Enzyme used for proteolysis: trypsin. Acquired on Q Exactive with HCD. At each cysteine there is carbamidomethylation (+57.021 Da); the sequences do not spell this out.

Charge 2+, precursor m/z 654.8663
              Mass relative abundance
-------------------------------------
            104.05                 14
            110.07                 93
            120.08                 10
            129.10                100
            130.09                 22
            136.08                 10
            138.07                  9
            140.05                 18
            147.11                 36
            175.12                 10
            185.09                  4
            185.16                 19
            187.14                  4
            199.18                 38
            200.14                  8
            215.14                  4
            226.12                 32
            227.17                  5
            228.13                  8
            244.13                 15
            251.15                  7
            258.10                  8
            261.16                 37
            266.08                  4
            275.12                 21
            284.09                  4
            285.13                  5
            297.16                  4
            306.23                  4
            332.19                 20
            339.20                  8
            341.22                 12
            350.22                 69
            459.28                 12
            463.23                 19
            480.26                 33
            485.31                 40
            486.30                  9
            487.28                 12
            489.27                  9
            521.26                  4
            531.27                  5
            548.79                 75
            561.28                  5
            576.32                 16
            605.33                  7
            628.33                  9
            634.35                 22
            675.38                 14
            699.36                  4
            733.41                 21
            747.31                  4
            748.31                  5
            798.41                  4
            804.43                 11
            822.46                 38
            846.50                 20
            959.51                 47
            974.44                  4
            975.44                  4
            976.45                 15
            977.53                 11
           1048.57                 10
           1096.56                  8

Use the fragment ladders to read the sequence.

The precursor, m/z 654.8663 with charge state 2+, has neutral mass 1307.718 Da.

The y ladder begins at 19.018 (water plus a proton) and is read from the C-terminus:
y1 147.11: +128.09 = K
y2 261.16: +114.05 = N
y3 332.19: +71.03 = A
y4 463.23: +131.04 = M
y5 576.32: +113.09 = L/I
y6 675.38: +99.06 = V
y7 822.46: +147.08 = F
y8 959.51: +137.05 = H
y9 1096.56: +137.05 = H
What is left from the last y ion to MH+: 212.17 = tentatively L/I + V, order unknown

b ladder, starting at 1.007 for a proton, read from the N-terminus:
b(n) 350.22: +349.21 = an unresolved gap
b(n) 487.28: +137.06 = H
b(n) 634.35: +147.07 = F
b(n) 733.41: +99.06 = V
b(n) 846.50: +113.09 = L/I
b(n) 977.53: +131.03 = M
b(n) 1048.57: +71.04 = A
Gap between the last b ion and the whole peptide (MH+, less water): 242.14 = tentatively E + L/I, or K + N, order unknown

These singly charged ions give only part of the sequence: [212.17 Da]HHFVLMANK. L = Leu or Ile.

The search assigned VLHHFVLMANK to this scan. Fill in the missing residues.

212.17: VL, 212.152 by calculation
The peptide's calculated mass is 1307.717 Da.

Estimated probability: 0.99
Matched peaks: 129.10 y1-18; 110.07 immonium H; 548.79 y9^2; 350.22 b3; 959.51 y8; 822.46 y7; 261.16 y2; 147.11 y1; 480.26 y8^2; 130.09 y1-17; 634.35 b5; 733.41 b6; 275.12 int(HH); 332.19 y3; 846.50 b7; 185.16 a2; 463.23 y4; 576.32 y5; 244.13 y2-17; 675.38 y6; 104.05 immonium M; 487.28 b4; 459.28 a4; 977.53 b8; 120.08 immonium F; 1048.57 b9; 489.27 b8^2; 1096.56 y9; 605.33 y10^2; 251.15 int(LH); 285.13 int(HF); 521.26 int(HHFV)